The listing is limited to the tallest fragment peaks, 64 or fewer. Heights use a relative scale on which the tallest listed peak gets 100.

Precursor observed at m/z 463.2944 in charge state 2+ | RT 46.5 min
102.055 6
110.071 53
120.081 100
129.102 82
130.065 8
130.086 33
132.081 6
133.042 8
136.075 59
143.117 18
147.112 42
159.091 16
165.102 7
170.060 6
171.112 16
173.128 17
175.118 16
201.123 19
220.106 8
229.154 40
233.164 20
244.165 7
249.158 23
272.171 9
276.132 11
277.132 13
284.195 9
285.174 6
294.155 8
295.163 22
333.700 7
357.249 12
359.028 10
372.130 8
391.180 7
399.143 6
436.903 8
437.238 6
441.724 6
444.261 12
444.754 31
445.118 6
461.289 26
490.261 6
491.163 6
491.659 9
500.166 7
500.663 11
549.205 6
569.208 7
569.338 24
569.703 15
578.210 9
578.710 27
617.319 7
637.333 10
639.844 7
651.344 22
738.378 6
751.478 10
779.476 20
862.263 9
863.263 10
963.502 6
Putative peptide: (+57.02)-LRLEPLK [0.40] / LRLE(+57.02)PLK [0.15]
Positional isomers that this scan does not fully resolve.
Observed mass: 924.574 Da
Peak identities under the best match:
y1 +K: 147.11
y3 +PL: 357.25
b1 +(+57.02)-L: 171.11
b4 +RLE: 569.34
b4(2+): 285.17
b5(2+) +P: 333.70
b6 +L: 779.48
y1-18: 129.10
y1-17: 130.09
a1: 143.12
a6: 751.48
immonium E: 102.06

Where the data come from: Species: Homo sapiens. Sample details: material: blood plasma; clinical group: intubated premature infant with lung injury. The peptides result from digestion with trypsin. Instrument and fragmentation method: Q Exactive, HCD.